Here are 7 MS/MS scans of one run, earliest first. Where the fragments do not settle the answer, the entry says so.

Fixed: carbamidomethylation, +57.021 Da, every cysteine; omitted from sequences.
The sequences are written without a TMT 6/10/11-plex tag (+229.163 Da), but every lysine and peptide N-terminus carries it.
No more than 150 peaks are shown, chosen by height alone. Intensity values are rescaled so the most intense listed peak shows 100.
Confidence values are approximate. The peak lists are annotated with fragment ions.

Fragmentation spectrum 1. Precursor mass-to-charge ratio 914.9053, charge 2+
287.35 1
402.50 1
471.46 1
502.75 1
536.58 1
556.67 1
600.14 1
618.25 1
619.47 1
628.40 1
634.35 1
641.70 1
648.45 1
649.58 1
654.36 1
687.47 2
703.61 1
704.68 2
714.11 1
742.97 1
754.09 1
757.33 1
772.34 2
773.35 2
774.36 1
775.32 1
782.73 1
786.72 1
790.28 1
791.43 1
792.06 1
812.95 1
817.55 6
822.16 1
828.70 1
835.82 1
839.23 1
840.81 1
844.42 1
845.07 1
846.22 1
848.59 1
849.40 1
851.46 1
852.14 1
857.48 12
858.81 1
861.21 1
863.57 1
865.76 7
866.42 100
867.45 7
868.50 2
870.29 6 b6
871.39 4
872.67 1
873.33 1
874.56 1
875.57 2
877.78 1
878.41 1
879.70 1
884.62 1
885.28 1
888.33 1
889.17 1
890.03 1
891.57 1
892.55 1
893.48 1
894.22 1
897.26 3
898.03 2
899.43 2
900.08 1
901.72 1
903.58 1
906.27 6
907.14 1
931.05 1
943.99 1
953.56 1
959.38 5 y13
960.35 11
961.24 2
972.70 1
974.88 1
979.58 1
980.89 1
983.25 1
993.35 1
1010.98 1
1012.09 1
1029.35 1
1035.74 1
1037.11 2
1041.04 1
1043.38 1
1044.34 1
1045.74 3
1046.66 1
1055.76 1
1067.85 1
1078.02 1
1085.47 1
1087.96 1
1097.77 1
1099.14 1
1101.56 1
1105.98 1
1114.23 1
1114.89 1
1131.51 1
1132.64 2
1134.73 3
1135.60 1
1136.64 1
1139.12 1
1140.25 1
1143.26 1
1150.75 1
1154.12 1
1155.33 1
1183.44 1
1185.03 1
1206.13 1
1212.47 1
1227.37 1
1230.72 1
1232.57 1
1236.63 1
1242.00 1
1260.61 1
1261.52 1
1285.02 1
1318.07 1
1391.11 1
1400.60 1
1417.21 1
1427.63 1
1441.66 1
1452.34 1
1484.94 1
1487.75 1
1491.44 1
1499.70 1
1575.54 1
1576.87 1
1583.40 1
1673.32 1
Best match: TAS[Phospho]EGDGGAAGGAGTAGGR
Probability: 0.65
Alternative assignments: T[Phospho]ASEGDGGAAGGAGTAGGR [0.20]

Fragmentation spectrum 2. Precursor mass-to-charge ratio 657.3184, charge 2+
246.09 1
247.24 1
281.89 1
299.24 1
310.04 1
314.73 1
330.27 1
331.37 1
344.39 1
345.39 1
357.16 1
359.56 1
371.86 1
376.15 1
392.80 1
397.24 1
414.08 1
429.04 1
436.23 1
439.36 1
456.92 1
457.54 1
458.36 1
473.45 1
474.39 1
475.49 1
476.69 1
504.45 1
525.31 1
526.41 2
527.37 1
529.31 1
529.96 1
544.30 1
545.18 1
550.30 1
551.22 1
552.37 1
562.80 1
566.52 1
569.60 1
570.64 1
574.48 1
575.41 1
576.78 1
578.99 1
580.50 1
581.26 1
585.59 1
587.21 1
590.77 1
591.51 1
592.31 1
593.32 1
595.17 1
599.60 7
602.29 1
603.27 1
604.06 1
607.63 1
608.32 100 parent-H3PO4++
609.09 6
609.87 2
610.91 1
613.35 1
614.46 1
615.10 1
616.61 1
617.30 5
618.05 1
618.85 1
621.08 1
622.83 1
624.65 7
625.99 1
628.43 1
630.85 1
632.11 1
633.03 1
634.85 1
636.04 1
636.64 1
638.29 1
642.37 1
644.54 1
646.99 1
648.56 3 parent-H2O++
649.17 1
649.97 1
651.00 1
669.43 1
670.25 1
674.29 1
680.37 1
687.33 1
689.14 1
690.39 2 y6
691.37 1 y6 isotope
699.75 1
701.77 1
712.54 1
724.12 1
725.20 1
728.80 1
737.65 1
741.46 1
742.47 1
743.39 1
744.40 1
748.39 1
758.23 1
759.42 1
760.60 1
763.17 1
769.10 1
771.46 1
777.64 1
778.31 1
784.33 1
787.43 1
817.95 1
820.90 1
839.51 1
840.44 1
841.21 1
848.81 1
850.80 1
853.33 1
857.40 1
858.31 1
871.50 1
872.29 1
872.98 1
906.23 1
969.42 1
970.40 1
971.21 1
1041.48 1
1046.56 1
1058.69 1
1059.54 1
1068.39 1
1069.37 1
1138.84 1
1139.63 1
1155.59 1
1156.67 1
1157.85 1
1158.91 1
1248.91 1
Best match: NLS[Phospho]SEEVAR
Probability: 0.30

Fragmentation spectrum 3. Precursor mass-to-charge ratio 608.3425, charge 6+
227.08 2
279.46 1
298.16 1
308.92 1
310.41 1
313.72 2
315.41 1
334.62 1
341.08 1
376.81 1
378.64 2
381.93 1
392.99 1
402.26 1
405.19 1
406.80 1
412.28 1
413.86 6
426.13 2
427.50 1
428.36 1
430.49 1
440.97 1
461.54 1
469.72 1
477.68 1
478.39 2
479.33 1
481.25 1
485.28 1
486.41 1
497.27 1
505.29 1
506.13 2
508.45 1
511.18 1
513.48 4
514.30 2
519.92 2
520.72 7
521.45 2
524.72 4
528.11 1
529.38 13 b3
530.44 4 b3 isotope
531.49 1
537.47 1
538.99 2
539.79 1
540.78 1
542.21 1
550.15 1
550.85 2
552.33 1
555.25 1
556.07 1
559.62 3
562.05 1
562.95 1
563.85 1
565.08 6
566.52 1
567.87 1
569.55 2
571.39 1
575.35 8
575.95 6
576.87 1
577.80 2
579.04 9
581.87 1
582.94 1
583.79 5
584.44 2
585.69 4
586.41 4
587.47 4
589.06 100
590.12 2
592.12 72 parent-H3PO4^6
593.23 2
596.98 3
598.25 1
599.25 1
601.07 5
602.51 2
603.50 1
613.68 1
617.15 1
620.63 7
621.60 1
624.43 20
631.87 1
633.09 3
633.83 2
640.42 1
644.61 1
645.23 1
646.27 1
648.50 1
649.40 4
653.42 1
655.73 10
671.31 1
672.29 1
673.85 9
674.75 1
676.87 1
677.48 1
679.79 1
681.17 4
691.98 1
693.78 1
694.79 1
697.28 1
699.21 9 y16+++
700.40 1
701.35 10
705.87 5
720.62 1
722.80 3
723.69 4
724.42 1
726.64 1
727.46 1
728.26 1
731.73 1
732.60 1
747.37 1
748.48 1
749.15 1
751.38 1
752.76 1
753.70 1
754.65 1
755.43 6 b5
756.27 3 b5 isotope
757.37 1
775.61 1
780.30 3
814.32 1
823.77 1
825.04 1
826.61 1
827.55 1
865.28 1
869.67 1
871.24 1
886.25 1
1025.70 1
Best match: VTVPEAQAKS[Phospho]PTAGDKDGPTLPSKPR at M+1
Probability: 0.20
Alternative assignments: VTVPEAQAKSPTAGDKDGPTLPS[Phospho]KPR at M+1 [0.10]

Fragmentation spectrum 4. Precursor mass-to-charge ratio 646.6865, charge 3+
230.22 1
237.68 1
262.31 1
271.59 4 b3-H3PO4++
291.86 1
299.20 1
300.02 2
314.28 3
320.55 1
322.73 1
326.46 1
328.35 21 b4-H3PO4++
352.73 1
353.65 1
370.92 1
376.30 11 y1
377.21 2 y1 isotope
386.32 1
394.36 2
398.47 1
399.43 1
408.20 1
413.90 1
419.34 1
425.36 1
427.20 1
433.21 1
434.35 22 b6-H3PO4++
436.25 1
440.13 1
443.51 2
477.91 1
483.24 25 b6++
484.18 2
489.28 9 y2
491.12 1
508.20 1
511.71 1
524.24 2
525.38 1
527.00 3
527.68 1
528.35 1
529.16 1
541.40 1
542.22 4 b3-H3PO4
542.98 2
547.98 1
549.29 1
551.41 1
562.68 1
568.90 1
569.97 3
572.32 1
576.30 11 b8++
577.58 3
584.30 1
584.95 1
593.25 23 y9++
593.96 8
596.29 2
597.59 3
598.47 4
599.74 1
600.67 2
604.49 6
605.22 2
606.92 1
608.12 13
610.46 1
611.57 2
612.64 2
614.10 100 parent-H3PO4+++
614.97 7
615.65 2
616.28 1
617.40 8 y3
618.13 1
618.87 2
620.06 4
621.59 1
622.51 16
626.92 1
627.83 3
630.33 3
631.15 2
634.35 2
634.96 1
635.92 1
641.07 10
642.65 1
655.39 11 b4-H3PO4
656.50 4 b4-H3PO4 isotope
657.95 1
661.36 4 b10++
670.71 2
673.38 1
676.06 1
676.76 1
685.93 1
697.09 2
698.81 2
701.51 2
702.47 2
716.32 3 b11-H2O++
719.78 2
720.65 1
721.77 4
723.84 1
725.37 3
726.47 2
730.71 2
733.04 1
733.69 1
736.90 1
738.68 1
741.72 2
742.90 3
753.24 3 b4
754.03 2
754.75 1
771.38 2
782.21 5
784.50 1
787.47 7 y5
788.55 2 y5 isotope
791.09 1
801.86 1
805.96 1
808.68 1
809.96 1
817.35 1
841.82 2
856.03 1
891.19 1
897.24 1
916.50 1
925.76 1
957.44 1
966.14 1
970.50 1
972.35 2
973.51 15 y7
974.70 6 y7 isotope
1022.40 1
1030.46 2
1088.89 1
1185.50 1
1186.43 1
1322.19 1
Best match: RS[Phospho]SLPN[Deamidated]GEGLQLK
Probability: 0.80

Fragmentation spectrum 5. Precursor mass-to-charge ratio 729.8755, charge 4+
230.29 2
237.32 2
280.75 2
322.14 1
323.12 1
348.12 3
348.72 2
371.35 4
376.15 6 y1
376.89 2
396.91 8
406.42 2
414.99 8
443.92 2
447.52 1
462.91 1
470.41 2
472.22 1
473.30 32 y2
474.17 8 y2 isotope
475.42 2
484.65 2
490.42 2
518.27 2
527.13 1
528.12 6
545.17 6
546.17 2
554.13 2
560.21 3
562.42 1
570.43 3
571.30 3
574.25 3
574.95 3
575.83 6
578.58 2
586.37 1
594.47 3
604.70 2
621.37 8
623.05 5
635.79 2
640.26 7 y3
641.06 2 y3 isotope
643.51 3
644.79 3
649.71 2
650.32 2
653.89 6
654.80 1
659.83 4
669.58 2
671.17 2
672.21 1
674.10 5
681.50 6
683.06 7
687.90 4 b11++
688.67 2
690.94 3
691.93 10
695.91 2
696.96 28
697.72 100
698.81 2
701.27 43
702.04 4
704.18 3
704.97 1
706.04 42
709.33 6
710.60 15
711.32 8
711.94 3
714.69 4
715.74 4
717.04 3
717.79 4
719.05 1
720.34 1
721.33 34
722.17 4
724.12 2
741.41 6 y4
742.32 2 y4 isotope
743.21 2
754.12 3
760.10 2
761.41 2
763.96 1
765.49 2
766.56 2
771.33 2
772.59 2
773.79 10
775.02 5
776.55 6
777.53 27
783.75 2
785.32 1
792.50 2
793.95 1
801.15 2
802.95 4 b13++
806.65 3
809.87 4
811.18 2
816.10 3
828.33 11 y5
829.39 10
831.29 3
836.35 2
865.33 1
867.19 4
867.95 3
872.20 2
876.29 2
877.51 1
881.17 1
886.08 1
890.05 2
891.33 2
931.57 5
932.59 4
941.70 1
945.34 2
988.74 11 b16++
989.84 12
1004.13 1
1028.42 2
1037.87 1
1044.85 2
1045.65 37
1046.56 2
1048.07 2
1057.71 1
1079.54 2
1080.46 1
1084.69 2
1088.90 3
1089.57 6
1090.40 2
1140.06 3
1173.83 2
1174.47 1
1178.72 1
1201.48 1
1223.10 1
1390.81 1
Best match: PGSSQLVHIPEETQENISTS[Phospho]PK
Probability: 0.75
Alternative assignments: PGSSQLVHIPEETQENIST[Phospho]SPK [0.15]

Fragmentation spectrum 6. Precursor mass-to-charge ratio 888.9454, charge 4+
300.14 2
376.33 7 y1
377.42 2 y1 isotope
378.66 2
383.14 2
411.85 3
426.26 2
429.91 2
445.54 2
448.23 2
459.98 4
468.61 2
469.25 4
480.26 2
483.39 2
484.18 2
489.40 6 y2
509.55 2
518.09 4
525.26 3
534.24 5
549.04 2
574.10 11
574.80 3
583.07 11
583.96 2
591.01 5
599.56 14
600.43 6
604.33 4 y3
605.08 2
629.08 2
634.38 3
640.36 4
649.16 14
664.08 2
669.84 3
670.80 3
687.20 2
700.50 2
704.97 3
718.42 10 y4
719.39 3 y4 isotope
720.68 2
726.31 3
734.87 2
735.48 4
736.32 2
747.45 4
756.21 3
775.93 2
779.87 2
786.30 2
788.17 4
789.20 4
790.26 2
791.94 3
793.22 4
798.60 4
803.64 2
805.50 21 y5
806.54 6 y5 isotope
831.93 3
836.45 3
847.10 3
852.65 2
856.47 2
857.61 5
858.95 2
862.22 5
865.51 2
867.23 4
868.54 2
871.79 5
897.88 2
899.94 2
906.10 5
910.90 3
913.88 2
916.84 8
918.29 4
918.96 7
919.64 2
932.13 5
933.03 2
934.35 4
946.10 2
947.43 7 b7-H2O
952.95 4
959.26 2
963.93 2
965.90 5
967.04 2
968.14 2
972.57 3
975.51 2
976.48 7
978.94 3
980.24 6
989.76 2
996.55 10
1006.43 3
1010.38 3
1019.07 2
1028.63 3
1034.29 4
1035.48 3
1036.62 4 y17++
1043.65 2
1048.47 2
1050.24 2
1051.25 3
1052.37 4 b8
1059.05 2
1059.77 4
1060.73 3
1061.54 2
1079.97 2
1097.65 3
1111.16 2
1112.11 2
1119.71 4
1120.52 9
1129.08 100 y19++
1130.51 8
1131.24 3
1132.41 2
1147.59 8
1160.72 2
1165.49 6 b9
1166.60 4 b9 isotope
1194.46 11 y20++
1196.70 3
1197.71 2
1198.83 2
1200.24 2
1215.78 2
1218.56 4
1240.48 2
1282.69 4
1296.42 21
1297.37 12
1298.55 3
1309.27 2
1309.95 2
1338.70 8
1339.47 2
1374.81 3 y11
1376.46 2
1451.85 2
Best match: SY[Phospho]SSSSGSLMPSLENLDLSQVAAISNDLK at M+1
Probability: 0.50
Alternative assignments: SYSSS[Phospho]SGSLMPSLENLDLSQVAAISNDLK at M+1 [0.10]; S[Phospho]YSSSSGSLMPSLENLDLSQVAAISNDLK at M+1 [0.10]; SYSS[Phospho]SSGSLMPSLENLDLSQVAAISNDLK at M+1 [0.10]

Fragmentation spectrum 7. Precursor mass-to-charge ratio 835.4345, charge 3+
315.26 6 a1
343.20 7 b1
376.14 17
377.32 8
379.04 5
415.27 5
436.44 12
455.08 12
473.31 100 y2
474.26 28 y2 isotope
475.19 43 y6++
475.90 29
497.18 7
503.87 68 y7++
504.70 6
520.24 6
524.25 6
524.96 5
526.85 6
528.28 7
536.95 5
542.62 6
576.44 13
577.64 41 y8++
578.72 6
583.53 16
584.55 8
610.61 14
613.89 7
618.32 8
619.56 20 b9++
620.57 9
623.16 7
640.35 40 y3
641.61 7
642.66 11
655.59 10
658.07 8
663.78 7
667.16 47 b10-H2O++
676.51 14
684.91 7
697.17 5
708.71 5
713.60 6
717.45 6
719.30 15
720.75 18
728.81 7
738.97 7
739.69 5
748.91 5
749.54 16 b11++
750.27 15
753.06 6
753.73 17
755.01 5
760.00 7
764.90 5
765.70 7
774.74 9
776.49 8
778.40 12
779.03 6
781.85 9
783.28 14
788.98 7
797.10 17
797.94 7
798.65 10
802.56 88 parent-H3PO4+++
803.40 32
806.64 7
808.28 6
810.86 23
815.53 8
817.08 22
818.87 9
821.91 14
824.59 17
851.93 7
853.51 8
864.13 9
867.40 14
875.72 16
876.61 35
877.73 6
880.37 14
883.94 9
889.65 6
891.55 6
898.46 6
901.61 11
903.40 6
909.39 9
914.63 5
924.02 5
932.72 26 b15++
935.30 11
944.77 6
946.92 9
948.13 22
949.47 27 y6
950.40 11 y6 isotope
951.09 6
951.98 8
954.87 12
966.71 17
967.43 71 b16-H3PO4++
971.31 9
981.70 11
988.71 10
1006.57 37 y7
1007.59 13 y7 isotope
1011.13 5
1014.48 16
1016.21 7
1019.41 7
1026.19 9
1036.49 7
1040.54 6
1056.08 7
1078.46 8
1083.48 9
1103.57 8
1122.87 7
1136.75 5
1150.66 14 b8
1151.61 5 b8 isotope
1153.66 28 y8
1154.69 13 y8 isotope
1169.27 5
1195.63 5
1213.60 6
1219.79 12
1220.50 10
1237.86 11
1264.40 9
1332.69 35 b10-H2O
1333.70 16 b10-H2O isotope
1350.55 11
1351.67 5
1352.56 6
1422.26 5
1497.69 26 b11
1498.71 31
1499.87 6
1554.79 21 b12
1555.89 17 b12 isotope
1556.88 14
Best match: LPS[Phospho]ISDLDSIFGPVLS[Phospho]PK at M+1
Probability: 0.70
Alternative assignments: LPSIS[Phospho]DLDSIFGPVLS[Phospho]PK at M+1 [0.15]

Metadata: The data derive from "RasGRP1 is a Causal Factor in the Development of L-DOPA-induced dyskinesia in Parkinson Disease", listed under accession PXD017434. Origin (species): Mus musculus. Recorded for this sample: material: striatum; treatment: L-DOPA; extract: phosphopeptide enrichment (Fe-NTA). Protein digestion was performed with trypsin. Run on Orbitrap Fusion, fragmented with CID. Fragment masses are of low resolution, good to about 0.5 m/z.